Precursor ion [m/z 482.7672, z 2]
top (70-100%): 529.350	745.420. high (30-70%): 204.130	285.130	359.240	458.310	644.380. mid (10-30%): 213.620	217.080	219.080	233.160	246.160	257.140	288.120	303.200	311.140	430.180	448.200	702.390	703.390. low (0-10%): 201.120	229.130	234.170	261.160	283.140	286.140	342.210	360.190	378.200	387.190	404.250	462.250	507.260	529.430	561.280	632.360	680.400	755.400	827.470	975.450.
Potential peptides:
#1 HFYLTVGK (0.98)
PTMs: none; Error: +2.1 ppm; Matched intensity: 19%; Protein: Ceramide synthase 2 (Cers2, Q3T1K1); Organism: Rattus norvegicus
Interpreted peaks:
a2	257.140
b2	285.130
y3	303.200
y4	404.250
b3-H2O	430.180
b3	448.200
b4	561.280
y6	680.400
y7	827.470

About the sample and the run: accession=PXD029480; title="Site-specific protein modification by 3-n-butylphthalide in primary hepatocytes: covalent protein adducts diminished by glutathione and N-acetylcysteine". Organism of origin: Rattus norvegicus. The sample was digested using trypsin. Instrument of acquisition: Q Exactive HF-X.